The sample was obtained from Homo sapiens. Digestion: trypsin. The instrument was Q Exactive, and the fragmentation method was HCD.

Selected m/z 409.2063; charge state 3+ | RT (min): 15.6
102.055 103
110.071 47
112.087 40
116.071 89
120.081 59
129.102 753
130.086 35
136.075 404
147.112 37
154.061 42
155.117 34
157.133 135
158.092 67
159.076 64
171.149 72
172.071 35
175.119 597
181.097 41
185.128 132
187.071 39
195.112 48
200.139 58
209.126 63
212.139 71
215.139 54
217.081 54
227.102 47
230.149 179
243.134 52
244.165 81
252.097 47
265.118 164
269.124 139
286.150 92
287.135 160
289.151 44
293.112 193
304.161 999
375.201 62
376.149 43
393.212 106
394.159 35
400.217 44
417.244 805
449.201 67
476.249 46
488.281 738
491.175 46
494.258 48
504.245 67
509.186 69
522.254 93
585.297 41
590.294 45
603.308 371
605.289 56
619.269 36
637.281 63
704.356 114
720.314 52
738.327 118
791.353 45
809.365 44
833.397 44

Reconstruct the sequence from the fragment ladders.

The neutral mass of the precursor (m/z 409.2063, 3+) is 1224.597 Da.

From the C-terminus, the y series, with water plus one proton (19.018) as its origin:
y1 175.119: +156.101 = R
y2 304.161: +129.042 = maybe E
y3 417.244: +113.083 = L/I
y4 488.281: +71.037 = A
y5 603.308: +115.027 = D
y6 704.356: +101.048 = T
y7 833.397: +129.041 = E
Subtracting the last y ion from MH+: 392.21 = an unassigned stretch

In the b series, reading runs from the N-terminus and begins at a proton (1.007):
b2 230.149: +229.142 = a mass that would fit K + T
b3 393.212: +163.063 = Y
b4 522.254: +129.042 = E
b6 738.327: +216.073 = a mass that would fit D + T, or E + S
b7 809.365: +71.038 = A
Spacing between the final b ion and MH+ minus water: 398.23 = an unassigned stretch

Together the steps give (229.142 Da)YETDAL(129.042 Da)R, with each open stretch written as its mass. I and L are not distinguished.

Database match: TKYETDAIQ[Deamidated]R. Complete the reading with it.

229.142: TK, 229.143 by calculation
129.042: Q[Deamidated], 129.043 by calculation
The whole peptide comes to 1224.599 Da, against 1224.597 measured.

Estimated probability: 98%
Peak labels: {"102.055": "imm. E", "112.087": "imm. R-NH3", "136.075": "imm. Y", "157.133": "int. AI-CO", "158.092": "y1-NH3+", "159.076": "int. DA-CO", "175.119": "y1+", "185.128": "int. AI", "187.071": "int. DA", "209.126": "y3++", "212.139": "b2-H2O+", "215.139": "int. IQ[Deamidated]-CO", "217.081": "int. TD", "230.149": "b2+", "243.134": "int. IQ[Deamidated]", "265.118": "int. YE-CO", "286.150": "y2-H2O+", "287.135": "y2-NH3+", "293.112": "int. YE", "304.161": "y2+", "375.201": "b3-H2O+", "376.149": "int. YET-H2O", "393.212": "b3+", "394.159": "int. YET", "400.217": "y3-NH3+", "417.244": "y3+", "488.281": "y4+", "494.258": "a4+", "504.245": "b4-H2O+", "509.186": "int. YETD", "522.254": "b4+", "585.297": "y5-H2O+", "603.308": "y5+", "605.289": "b5-H2O+", "704.356": "y6+", "720.314": "b6-H2O+", "738.327": "b6+", "791.353": "b7-H2O+", "809.365": "b7+", "833.397": "y7+"}